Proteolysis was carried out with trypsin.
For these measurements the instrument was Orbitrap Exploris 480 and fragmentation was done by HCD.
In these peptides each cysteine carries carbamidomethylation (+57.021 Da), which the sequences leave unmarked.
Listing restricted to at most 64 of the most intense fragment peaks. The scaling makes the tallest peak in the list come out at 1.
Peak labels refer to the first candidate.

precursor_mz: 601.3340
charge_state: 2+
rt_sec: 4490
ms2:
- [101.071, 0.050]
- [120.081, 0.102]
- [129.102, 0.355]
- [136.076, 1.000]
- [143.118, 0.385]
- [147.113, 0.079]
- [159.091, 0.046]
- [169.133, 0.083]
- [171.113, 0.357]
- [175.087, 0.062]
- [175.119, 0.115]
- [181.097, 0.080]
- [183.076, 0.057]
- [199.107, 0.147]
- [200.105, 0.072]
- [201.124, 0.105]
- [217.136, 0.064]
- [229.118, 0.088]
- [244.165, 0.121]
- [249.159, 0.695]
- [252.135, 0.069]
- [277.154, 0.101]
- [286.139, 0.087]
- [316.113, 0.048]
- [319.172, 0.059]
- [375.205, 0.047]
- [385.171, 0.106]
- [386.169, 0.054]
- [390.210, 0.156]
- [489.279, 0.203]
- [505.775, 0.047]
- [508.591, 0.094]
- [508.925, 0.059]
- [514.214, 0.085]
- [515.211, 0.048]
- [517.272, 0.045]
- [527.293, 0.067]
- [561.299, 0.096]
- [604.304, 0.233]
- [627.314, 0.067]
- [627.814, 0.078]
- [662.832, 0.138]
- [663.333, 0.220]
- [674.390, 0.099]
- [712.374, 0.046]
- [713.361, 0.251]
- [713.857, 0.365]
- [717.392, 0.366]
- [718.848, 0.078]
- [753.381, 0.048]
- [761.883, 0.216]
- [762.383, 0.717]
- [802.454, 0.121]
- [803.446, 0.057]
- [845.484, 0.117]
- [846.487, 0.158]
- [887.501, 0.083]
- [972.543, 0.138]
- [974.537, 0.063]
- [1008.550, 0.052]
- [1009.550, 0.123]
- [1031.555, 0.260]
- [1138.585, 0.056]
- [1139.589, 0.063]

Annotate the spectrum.
147.113 = y1+, 244.165 = y2+, 375.205 = y3+, 717.392 = y7+, 887.501 = y9+, 974.537 = y10+, 1031.555 = y11+, 171.113 = b2+, 129.102 = y1-H2O+, 143.118 = a2+

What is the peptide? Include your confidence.
AVGSGLGATIMPK
Certainty: 0.99
Not ruled out: none
Probable second peptide in the scan: LYPTADEYKLDVASGR, 3+, precursor 599.97. Ions: 175.119 = y1+, 277.154 = b2+, 319.172 = y3+, 390.210 = y4+, 489.279 = y5+, 604.304 = y6+, 845.484 = y8+, 1008.550 = y9+